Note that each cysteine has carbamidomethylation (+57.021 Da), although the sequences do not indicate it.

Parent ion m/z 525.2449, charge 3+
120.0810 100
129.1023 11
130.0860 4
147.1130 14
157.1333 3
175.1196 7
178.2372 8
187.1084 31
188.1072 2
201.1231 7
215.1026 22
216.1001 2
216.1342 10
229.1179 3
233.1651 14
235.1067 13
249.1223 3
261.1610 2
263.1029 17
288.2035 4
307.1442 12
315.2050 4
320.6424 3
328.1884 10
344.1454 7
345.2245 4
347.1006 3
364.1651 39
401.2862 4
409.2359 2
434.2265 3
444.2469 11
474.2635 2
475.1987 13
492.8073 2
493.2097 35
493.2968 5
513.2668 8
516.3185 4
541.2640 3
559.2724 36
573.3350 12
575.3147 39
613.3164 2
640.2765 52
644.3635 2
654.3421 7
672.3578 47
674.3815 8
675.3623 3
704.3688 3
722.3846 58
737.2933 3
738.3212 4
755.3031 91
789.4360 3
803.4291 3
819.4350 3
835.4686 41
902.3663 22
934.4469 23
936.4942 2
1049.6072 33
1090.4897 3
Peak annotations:
* 120.08 = imm. F
* 129.10 = y1-H2O
* 130.09 = y1-NH3
* 147.11 = y1
* 201.12 = internal VE-CO
* 216.13 = b2
* 229.12 = internal VE
* 233.17 = internal LF-CO
* 235.11 = internal FD-CO
* 261.16 = internal LF
* 263.10 = internal FD
* 307.14 = y2
* 315.21 = b3
* 320.64 = y5^2
* 344.15 = internal VED
* 347.10 = internal EGC
* 364.17 = y3
* 444.25 = b4
* 475.20 = y4-H2O
* 493.21 = y4
* 541.26 = b9^2
* 559.27 = b5
* 640.28 = y5
* 644.36 = a6
* 654.34 = b6-H2O
* 672.36 = b6
* 737.29 = y6-H2O
* 755.30 = y6
* 902.37 = y7
* 934.45 = b8
Ranking:
1) SKVEDLFDFEGCK, 99%
Elemental formula: C69H104N16O24S
Intensity explained: 64%
Bond coverage: 11 of 12
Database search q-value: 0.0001
Neutral mass: 1572.713 Da

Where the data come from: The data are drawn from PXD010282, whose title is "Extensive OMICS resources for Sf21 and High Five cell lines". The study covers Spodoptera frugiperda and Trichoplusia ni. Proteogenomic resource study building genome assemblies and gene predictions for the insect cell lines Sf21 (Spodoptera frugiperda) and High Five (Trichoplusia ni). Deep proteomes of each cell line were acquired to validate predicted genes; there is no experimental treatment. The digest was prepared with trypsin. Note that fragments of known charge are reported as if singly charged.